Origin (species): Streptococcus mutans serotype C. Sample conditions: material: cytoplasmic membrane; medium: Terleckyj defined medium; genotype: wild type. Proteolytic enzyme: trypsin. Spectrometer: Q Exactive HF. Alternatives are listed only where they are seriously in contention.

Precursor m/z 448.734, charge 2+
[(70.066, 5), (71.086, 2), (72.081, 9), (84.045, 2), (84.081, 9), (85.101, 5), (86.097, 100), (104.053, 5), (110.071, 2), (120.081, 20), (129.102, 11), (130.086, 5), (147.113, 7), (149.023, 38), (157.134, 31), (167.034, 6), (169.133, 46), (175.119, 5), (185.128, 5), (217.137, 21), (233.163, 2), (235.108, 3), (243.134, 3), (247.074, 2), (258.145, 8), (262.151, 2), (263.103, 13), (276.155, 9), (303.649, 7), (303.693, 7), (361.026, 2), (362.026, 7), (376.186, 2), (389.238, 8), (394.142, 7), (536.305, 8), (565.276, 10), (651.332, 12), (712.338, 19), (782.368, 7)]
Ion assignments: 84.045: imm. E-H2O, 84.081: imm. K-NH3, 86.097: imm. L/I, 104.053: imm. M, 120.081: imm. F, 129.102: y1-H2O, 130.086: y1-NH3, 147.113: y1, 217.137: a2, 235.108: internal DF-CO, 243.134: internal LE, 247.074: internal MD, 258.145: y2-H2O, 263.103: internal DF, 276.155: y2, 376.186: internal DFL, 389.238: y3, 394.142: internal MDF, 536.305: y4, 651.332: y5, 782.368: y6
Top hit: LMDFLEK selected as M+1
P(correct): 90%
Lower-ranked matches: ALFDQFR (prob. 5%)
More than one sequence is compatible with the scan.
Modified residues: none; Chemical formula: C41H66N8O12S; Calculated monoisotopic mass: 894.4521 Da; Precursor neutral mass: 895.453 Da (M+1 peak); Order not fixed by the main ion series: none